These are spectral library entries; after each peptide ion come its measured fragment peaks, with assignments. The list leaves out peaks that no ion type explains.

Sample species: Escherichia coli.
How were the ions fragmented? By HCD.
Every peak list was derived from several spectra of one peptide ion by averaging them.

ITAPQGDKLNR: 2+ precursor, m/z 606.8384
464.254 100.0 = y(8)++ / 927.500 52.0 = y(8) / 197.129 35.4 = b(2)-H2O / 499.772 27.0 = y(9)++ / 702.389 25.1 = y(6) / 998.536 16.4 = y(9) / 268.166 13.6 = b(3)-H2O / 830.446 13.5 = y(7) /
530.341 13.0 = y(4) / 175.119 11.0 = y(1) / 226.119 10.9 = internal PQ / 187.144 9.1 = a(2) / 215.139 8.7 = b(2) / 407.214 7.8 = y(7)-NH3++ / 550.296 7.6 = y(10)++ / 455.741 5.7 = y(8)-NH3++ /
1099.585 5.5 = y(10) / 415.727 5.4 = y(7)++ / 406.722 4.7 = y(7)-H2O++ / 813.420 3.9 = y(7)-NH3 / 398.167 3.5 = internal PQGD / 910.475 3.4 = y(8)-NH3 / 490.767 3.4 = y(9)-H2O++ / 402.246 3.2 = y(3) /
198.124 3.0 = internal PQ-CO / 455.248 3.0 = y(8)-H2O++ / 645.367 2.7 = y(5) / 141.102 2.4 = internal AP-CO / 101.072 2.3 = imm(Q) / 145.097 2.2 = internal TA-CO / 289.162 2.2 = y(2) / 169.097 2.0 = internal AP /
173.092 2.0 = internal TA / 598.321 1.6 = precursor-NH3++ / 158.093 1.5 = y(1)-NH3
Certainty: 0.99

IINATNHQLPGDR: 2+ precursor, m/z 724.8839
444.219 100.0 = y(4) / 199.180 58.0 = a(2) / 1222.591 53.3 = y(11) / 611.799 49.6 = y(11)++ / 175.119 37.9 = y(1) / 1037.511 36.2 = y(9) / 822.420 32.9 = y(7) / 557.304 31.8 = y(5) /
936.463 31.5 = y(8) / 685.362 31.1 = y(6) / 668.341 30.3 = y(12)++ / 716.372 26.4 = precursor-NH3++ / 227.175 26.3 = b(2) / 341.218 25.9 = b(3) / 892.463 23.9 = b(8) / 1005.546 23.0 = b(9) /
1108.548 21.2 = y(10) / 603.287 18.0 = y(11)-NH3++ / 554.777 13.7 = y(10)++ / 764.404 10.6 = b(7) / 1205.566 9.2 = y(11)-NH3 / 519.259 8.9 = y(9)++ / 186.087 8.0 = internal NA / 427.189 8.0 = y(4)-NH3 /
659.829 7.9 = y(12)-NH3++ / 715.879 7.3 = precursor-H2O++ / 412.258 7.0 = b(4) / 228.134 6.5 = internal IN / 411.714 6.2 = y(7)++ / 158.092 6.0 = y(1)-NH3 / 110.071 5.9 = imm(H) / 299.171 5.5 = internal INA /
875.439 5.4 = b(8)-NH3 / 347.167 5.4 = y(3) / 736.409 5.3 = a(7) / 988.524 5.2 = b(9)-NH3 / 468.735 4.8 = y(8)++ / 602.793 4.4 = y(11)-H2O++ / 495.293 4.3 = b(5)-H2O / 216.097 3.8 = internal TN /
919.438 3.6 = y(8)-NH3 / 977.551 3.4 = a(9)
Certainty: 0.99

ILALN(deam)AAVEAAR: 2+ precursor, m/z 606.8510
802.405 100.0 = y(8) / 227.176 89.5 = b(2) / 199.181 81.5 = a(2) / 687.379 64.0 = y(7) / 986.527 45.6 = y(10) / 298.213 33.0 = b(3) / 175.119 33.0 = y(1) / 915.490 31.4 = y(9) /
616.342 25.5 = y(6) / 317.193 14.0 = y(3) / 258.108 11.1 = internal N(deam)AA / 545.305 10.9 = y(5) / 785.379 10.3 = y(8)-NH3 / 446.237 9.3 = y(4) / 1099.611 7.6 = y(11) / 158.092 6.4 = y(1)-NH3 /
187.072 5.9 = internal N(deam)A / 159.077 5.5 = internal N(deam)A-CO / 357.178 5.0 = internal N(deam)AAV / 171.113 5.0 = internal AV / 143.118 4.8 = internal AV-CO / 102.055 4.7 = imm(E) / 429.210 4.3 = y(4)-NH3 / 143.082 3.8 = internal AA /
784.397 3.5 = y(8)-H2O / 246.156 3.5 = y(2)
Certainty: 0.99